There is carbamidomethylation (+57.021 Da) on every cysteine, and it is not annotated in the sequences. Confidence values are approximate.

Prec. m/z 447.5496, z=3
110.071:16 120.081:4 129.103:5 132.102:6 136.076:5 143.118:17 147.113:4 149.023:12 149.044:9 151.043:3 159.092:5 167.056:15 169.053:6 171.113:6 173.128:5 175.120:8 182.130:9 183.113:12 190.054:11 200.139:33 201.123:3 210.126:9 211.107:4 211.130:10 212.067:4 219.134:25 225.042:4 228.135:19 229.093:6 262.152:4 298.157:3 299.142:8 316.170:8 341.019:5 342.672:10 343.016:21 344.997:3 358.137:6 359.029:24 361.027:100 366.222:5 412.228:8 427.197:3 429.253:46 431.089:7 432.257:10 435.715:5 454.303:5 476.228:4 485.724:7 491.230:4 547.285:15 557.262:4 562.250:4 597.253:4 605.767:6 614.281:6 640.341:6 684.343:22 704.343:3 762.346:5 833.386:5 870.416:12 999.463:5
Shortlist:
- INNEWHDAVSR (99%)
Modified residues: none
Elemental formula: C57H85N19O19
Error: +0.0 ppm
Explained intensity: 31%
Bond coverage: 9 of 10
Protein: Aldehyde dehydrogenase, mitochondrial (ALDH2, P05091)
Protein positions: 41-51
Neutral mass: 1339.627 Da
Termini: one end was not made by the enzyme
Residues whose order the peaks leave open: A8-V9
Peak identities:
110.071 16 imm H
120.081 4 ?
129.103 5 ?
132.102 6 ?
136.076 5 ?
143.118 17 ?
147.113 4 ?
149.023 12 ?
149.044 9 ?
151.043 3 ?
159.092 5 imm W
167.056 15 ?
169.053 6 ?
171.113 6 ?
173.128 5 ?
175.120 8 y1
182.130 9 ?
183.113 12 ?
190.054 11 ?
200.139 33 a2
201.123 3 ?
210.126 9 b2-H2O
211.107 4 b2-NH3
211.130 10 ?
212.067 4 ?
219.134 25 ?
225.042 4 ?
228.135 19 b2
229.093 6 ?
262.152 4 y2
298.157 3 ?
299.142 8 ?
316.170 8 ?
341.019 5 ?
342.672 10 y6++
343.016 21 ?
344.997 3 ?
358.137 6 int(NNE)
359.029 24 ?
361.027 100 ?
366.222 5 ?
412.228 8 ?
427.197 3 y7-NH3++
429.253 46 ?
431.089 7 ?
432.257 10 y4
435.715 5 y7++
454.303 5 ?
476.228 4 ?
485.724 7 ?
491.230 4 y8-H2O++
547.285 15 y5
557.262 4 y9++
562.250 4 ?
597.253 4 ?
605.767 6 y10-NH3++
614.281 6 y10++
640.341 6 ?
684.343 22 y6
704.343 3 ?
762.346 5 ?
833.386 5 ?
870.416 12 y7
999.463 5 y8

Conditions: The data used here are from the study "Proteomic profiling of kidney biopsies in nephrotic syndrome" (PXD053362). The biological source of the sample is Homo sapiens. Experimental condition: material: laser-microdissected kidney biopsy tissue (FFPE); clinical group: idiopathic nephrotic syndrome. Protein digestion was performed with trypsin. Spectra were acquired by HCD fragmentation; the instrument was Orbitrap Exploris 480.